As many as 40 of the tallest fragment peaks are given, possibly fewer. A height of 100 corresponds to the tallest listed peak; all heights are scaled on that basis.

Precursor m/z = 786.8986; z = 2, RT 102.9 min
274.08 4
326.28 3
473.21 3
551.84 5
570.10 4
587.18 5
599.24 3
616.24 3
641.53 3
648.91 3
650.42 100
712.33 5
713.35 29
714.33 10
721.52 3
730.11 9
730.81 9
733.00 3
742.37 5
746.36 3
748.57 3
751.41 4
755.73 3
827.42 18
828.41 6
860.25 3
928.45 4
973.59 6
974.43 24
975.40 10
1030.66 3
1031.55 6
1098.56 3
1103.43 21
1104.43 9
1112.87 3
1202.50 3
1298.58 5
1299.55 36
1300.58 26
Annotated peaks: y5 = 616.24, y6 = 713.35, y7 = 827.42, y8 = 974.43, y9 = 1103.43, y10 = 1202.50, y11 = 1299.55, y11^2+ = 650.42, y12^2+ = 730.11, b2 = 274.08, b6 = 746.36, b7 = 860.25, y6 13C = 714.33, y7 13C = 828.41, y8 13C = 975.40, y9 13C = 1104.43
Candidate peptides:
1. IC(+57.02)PVEFNPNFVAR(+10.01) - 99%
Modified residues: carbamidomethylation on C2 and a heavy SILAC label on R13; Molecular formula: C65[13C]6H107N15[15N]4O19S; Calculated mass: 1571.7794 Da; Error: +2.1 ppm; Matched intensity: 71%; Protein's organism: Homo sapiens

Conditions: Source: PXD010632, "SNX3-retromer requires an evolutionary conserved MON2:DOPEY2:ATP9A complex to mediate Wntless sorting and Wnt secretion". The sample analysed here came from Homo sapiens. Enzyme used for proteolysis: trypsin. Which instrument and fragmentation? LTQ Orbitrap Velos and CID. Fragment masses are of low resolution, good to about 0.5 m/z.